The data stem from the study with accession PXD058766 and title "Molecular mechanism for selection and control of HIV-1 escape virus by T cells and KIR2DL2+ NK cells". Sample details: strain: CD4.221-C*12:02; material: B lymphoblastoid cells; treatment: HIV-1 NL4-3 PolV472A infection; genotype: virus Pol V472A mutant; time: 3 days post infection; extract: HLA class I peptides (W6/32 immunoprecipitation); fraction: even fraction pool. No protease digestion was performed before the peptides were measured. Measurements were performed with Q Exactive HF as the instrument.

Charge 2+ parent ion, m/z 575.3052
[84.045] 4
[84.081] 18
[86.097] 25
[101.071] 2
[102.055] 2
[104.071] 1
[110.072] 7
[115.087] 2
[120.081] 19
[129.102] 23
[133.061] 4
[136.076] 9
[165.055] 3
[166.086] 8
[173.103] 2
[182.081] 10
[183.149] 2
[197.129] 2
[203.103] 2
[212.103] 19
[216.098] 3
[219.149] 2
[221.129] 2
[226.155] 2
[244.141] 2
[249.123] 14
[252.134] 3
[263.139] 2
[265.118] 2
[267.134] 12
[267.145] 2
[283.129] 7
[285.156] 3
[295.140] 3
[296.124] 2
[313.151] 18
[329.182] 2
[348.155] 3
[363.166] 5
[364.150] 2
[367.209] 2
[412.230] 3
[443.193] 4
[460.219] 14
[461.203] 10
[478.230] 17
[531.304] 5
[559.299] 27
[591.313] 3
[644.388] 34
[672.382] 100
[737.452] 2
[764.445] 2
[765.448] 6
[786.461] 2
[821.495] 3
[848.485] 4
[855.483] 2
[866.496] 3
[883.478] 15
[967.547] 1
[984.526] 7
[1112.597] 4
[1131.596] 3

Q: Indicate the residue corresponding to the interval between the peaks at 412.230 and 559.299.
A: The gap equals 147.069 and corresponds to phenylalanine (F), which has a residue mass of 147.068.

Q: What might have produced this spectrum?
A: RSPAFLPNTF (confidence 99%)

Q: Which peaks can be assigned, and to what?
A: 86.10 immonium L/I | 120.08 immonium F | 166.09 y1+ | 212.10 int PN | 216.10 int NT | 244.14 b2+ | 249.12 y2-H2O+ | 267.13 y2+ | 295.14 int PNT-H2O | 313.15 int PNT | 363.17 y3-H2O+ | 364.15 y3-NH3+ | 412.23 b4+ | 460.22 y4-H2O+ | 461.20 y4-NH3+ | 478.23 y4+ | 531.30 a5+ | 559.30 b5+ | 591.31 y5+ | 644.39 a6+ | 672.38 b6+ | 855.48 a8+ | 883.48 b8+ | 984.53 b9+

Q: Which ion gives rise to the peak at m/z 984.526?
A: m/z 984.526: b9+, the first 9 residues (RSPAFLPNT), charge 1+.

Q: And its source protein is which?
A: Zinc finger protein 292 (ZNF292, O60281, Homo sapiens), residues 1461 to 1470.

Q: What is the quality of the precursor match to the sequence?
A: -1.7 ppm, based on a calculated m/z of 575.3062.

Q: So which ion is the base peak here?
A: The peak at m/z 672.382 comes from b6+, that is, the first 6 residues (RSPAFL), charge 1+.